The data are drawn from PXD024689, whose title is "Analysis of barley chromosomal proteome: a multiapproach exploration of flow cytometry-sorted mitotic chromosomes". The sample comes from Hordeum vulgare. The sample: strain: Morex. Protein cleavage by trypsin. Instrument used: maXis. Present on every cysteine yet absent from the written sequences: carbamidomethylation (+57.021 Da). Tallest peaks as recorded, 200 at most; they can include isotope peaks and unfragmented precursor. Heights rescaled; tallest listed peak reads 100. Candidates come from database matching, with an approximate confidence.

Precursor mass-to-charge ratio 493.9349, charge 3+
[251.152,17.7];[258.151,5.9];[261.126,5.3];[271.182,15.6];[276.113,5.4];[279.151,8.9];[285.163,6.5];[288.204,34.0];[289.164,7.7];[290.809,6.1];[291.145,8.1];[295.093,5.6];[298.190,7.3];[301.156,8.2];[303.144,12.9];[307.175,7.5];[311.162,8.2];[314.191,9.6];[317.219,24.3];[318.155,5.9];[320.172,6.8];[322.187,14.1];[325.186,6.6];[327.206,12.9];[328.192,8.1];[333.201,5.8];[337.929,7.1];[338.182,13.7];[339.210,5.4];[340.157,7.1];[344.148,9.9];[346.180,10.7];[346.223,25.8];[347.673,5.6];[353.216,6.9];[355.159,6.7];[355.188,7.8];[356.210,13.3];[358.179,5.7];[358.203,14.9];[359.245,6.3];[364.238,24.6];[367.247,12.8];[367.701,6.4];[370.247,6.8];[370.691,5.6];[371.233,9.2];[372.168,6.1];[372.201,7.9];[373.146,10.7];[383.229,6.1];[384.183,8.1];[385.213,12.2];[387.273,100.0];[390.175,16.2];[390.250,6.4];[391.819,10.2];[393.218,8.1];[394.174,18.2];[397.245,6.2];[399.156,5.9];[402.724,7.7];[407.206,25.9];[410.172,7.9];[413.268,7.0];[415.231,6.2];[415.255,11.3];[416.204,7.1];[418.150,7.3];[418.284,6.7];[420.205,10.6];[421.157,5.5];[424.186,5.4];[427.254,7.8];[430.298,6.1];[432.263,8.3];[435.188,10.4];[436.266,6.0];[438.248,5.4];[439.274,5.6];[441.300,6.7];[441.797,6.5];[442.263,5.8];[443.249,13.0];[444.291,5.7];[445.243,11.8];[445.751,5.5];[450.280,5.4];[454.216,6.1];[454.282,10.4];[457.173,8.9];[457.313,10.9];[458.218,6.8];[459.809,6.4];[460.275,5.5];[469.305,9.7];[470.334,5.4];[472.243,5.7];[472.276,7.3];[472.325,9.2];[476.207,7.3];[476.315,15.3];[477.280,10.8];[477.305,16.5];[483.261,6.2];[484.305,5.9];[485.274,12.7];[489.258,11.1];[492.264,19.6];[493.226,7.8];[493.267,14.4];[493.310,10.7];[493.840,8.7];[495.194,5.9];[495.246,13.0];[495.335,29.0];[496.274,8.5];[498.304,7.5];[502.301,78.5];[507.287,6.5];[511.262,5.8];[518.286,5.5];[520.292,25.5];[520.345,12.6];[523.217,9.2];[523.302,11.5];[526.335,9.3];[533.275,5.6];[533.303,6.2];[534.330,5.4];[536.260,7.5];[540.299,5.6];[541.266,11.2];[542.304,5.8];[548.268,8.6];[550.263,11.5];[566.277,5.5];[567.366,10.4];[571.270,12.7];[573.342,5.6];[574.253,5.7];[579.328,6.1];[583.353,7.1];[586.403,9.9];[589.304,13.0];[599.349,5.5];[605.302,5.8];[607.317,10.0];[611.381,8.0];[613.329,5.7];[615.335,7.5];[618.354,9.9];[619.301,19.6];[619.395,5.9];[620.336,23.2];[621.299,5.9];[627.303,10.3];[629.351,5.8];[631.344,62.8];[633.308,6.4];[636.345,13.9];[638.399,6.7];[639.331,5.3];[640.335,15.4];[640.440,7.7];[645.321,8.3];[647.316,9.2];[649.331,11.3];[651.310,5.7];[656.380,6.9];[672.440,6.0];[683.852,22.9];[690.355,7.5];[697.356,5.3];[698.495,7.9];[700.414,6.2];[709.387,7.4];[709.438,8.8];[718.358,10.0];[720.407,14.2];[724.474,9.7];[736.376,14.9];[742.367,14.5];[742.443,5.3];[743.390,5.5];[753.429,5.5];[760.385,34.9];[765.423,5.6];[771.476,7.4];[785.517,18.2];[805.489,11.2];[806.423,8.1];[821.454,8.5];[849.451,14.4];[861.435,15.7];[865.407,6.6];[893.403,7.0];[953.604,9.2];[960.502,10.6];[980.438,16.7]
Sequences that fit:
1. LSYRVTEEDVIR, 0.99
Elemental formula: C64H106N18O22
Theoretical neutral mass: 1478.7729 Da
Share of listed intensity explained: 24%
Cleavages seen: 9 of 11
Residues whose order the peaks leave open: Y3-R4, I11-R12
Peak labels: 387.273: y3 | 502.301: y4 | 631.344: y5 | 760.385: y6 | 288.204: y2 | 407.206: internal SYR | 520.292: b4 | 683.852: y11 2+ | 861.435: y7 | 640.335: y10 2+ | 849.451: b7 | 720.407: b6 | 485.274: y4-NH3 | 346.180: b3-H2O | 960.502: y8 | 344.148: internal EDV | 821.454: a7 | 370.247: y3-NH3 | 472.243: y8-NH3 2+ | 613.329: y5-H2O